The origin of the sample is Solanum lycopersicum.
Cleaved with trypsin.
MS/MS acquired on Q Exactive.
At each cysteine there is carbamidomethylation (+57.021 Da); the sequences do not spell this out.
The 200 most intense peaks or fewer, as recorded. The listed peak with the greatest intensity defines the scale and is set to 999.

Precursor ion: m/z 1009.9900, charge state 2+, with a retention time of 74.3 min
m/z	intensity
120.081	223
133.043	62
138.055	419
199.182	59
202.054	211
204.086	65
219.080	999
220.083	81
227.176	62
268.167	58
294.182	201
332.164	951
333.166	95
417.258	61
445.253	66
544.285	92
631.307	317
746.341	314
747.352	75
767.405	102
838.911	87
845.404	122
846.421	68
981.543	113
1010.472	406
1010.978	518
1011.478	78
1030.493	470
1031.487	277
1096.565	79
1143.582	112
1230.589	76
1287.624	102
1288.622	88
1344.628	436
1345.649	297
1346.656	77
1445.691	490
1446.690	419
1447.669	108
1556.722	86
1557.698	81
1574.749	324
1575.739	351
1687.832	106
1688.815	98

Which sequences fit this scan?
AM[Oxidation]LLETGGSIGQVDSSYFK, confident

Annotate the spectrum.
294.182 -> y2, 544.285 -> y4, 631.307 -> y5, 746.341 -> y6, 845.404 -> y7, 1030.493 -> y9, 1143.582 -> y10, 1230.589 -> y11, 1287.624 -> y12, 1344.628 -> y13, 1445.691 -> y14, 1574.749 -> y15, 1687.832 -> y16, 219.080 -> b2, 332.164 -> b3, 445.253 -> b4, 1556.722 -> y15-H2O, 1557.698 -> y15-NH3, 268.167 -> b3-CH4SO, 417.258 -> a4, 199.182 -> LL-CO internal, 227.176 -> LL internal, 120.081 -> F immonium, 220.083 -> b2 isotope, 333.166 -> b3 isotope, 1288.622 -> y12 isotope, 1446.690 -> y14 isotope

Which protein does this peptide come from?
Uncharacterized protein (A0A3Q7FP33), residues 141 to 159 (not unique: other genes encoding it, 2).

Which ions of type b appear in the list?
b2, b3 and b4.

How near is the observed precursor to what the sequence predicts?
The theoretical m/z is 1009.9906, which gives an error of -0.6 ppm.

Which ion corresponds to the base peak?
That peak, m/z 219.080, is b2: the first 2 residues (AM), charge 1+.